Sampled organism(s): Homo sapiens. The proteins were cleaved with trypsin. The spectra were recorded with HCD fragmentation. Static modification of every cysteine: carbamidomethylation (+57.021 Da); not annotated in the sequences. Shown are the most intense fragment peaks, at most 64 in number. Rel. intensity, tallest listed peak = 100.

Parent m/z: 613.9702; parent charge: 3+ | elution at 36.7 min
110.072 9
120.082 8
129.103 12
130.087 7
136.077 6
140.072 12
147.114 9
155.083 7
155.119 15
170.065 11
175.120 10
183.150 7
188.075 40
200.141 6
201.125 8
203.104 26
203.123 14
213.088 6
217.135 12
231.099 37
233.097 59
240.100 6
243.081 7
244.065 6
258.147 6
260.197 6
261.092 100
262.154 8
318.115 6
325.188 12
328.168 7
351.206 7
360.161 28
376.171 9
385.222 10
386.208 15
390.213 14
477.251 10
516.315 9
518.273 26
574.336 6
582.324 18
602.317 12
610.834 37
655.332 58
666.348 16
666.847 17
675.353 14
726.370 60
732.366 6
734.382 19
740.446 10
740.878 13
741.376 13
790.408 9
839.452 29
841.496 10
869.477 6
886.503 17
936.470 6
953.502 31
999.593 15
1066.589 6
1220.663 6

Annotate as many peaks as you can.
175.120 → y1+
262.154 → y2+
390.213 → y3+
518.273 → y4+
655.332 → y5+
328.168 → y5++
726.370 → y6+
839.452 → y7+
953.502 → y8+
477.251 → y8++
1066.589 → y9+
582.324 → y10++
1220.663 → y11+
610.834 → y11++
675.353 → y12++
740.878 → y13++
790.408 → y14++
261.092 → b2+
360.161 → b3+
936.470 → y8-NH3+
602.317 → y11-NH3++
666.348 → y12-H2O++
666.847 → y12-NH3++
732.366 → y13-NH3++
243.081 → b2-H2O+
233.097 → a2+
155.083 → int GP
318.115 → int MEG
325.188 → int PLN
110.072 → immonium H
741.376 → y13++ M+1

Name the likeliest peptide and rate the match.
MEVMEGPLNLAHQQSR
Est. probability: 0.99

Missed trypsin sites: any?
No.